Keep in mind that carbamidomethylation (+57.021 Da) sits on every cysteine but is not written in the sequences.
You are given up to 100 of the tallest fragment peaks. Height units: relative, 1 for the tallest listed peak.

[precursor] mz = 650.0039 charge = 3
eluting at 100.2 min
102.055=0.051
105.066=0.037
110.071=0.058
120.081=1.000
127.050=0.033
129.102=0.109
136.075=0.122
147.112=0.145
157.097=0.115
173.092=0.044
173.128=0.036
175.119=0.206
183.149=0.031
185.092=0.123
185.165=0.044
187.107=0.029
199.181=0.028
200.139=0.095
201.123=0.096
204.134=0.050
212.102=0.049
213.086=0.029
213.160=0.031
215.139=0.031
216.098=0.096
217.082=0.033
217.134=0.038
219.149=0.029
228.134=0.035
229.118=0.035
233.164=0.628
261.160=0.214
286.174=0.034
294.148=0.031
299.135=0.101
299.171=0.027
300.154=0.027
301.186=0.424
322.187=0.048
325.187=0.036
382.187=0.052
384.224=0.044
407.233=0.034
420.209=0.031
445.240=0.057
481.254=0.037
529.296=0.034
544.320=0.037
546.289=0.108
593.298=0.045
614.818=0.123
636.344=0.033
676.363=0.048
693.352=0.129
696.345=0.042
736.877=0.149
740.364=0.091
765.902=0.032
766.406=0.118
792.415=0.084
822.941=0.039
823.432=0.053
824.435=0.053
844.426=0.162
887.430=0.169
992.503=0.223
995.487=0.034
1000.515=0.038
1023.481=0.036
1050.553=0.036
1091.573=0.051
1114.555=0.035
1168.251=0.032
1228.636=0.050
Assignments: [(147.112, "y1"), (204.134, "y2"), (445.240, "y5"), (546.289, "y6"), (693.352, "y7"), (792.415, "y8"), (992.503, "y10"), (1091.573, "y11"), (1228.636, "y12"), (614.818, "y12++"), (736.877, "y14++"), (844.426, "y16++"), (261.160, "b2"), (129.102, "y1-H2O"), (187.107, "y2-NH3"), (299.171, "y3-H2O"), (300.154, "y3-NH3"), (420.209, "b7-H2O++"), (233.164, "a2"), (157.097, "int. AP(+15.99)-CO"), (173.128, "int. LS-CO"), (185.092, "int. AP(+15.99)"), (201.123, "int. LS"), (216.098, "int. SQ"), (229.118, "int. EV"), (299.135, "int. GAP(+15.99)G"), (382.187, "int. PFH"), (481.254, "int. PFHV"), (102.055, "Imm-E"), (110.071, "Imm-H"), (120.081, "Imm-F")]
Suggested sequence: FLSQPFHVAEVFTGAP(+15.99)GK
How sure: uncertain
Measured neutral mass: 1946.990 Da

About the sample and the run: Protein digestion was performed with trypsin. Instrument: Q Exactive HF.